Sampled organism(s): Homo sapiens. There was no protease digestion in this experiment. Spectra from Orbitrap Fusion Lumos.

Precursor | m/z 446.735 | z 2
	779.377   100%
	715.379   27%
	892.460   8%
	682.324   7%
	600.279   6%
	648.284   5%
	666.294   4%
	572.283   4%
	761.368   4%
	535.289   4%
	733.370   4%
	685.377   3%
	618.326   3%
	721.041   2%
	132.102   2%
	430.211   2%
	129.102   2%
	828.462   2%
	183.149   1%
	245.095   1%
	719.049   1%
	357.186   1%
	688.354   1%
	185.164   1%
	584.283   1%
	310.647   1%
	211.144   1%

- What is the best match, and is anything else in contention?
  IPM[+15.9949]GKSML
Estimated probability: 95%

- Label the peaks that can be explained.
  779.377 [y7], 715.379 [y7-64], 892.460 [precursor], 682.324 [y6], 648.284 [int. PM[+15.9949]GKSM], 761.368 [b7], 535.289 [y5], 733.370 [a7], 618.326 [y6-64], 132.102 [y1], 430.211 [int. PM[+15.9949]GK], 183.149 [a2], 245.095 [int. PM[+15.9949]], 211.144 [b2]

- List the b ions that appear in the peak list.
  b2 and b7.

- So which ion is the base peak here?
  m/z 779.377 is assigned as y7, that is, the last 7 residues (PMGKSML), charge 1+.

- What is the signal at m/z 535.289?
  What appears at m/z 535.289 is y5, namely the last 5 residues (GKSML), charge 1+.

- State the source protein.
  Insulin-like growth factor 2 (IGF2, P01344), residues 3 to 10.